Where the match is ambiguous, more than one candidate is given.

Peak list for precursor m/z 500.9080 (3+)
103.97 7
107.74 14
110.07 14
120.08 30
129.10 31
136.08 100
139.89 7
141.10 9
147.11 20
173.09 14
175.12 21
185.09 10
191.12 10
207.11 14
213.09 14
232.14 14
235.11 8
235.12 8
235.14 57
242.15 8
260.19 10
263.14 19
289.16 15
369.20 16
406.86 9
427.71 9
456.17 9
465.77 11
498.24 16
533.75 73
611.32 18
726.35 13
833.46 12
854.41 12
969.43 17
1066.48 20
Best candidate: VYATPDQDIEHGR, confident
Mods: none; Calculated monoisotopic mass: 1499.7005 Da; Precursor mass error: +1.1 ppm; Backbone bonds with an ion: 10 of 12; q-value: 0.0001; Protein match: Aminopeptidase (ASPBRDRAFT_55767, A0A1L9UHS6); Precursor neutral mass: 1499.702 Da; Order not fixed by the main ion series: V1-Y2, A3-T4
Peak assignments:
* 136.08 = imm Y
* 533.75 = y9²⁺
* 235.14 = a2
* 175.12 = y1
* 1066.48 = y9
* 263.14 = b2
* 611.32 = y5
* 969.43 = y8
* 498.24 = y4
* 369.20 = y3
* 232.14 = y2
* 173.09 = int(AT)
* 207.11 = int(YA-CO)
* 110.07 = imm H
* 213.09 = int(PD)
* 726.35 = y6
* 854.41 = y7
* 185.09 = int(PD-CO)
* 427.71 = y7²⁺
* 456.17 = int(PDQD)
* 235.11 = int(YA)

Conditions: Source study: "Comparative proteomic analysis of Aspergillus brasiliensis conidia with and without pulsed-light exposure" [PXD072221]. Material from Aspergillus brasiliensis CBS 101740 was analysed. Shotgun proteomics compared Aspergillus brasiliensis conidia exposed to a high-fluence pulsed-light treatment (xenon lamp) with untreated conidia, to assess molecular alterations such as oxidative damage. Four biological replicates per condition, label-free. Sample details: strain: CBS 101740; material: conidia; treatment: pulsed light; dose: 1.24 J/cm2. The peptides come from proteins digested with trypsin. What were the spectra measured on? Q Exactive HF.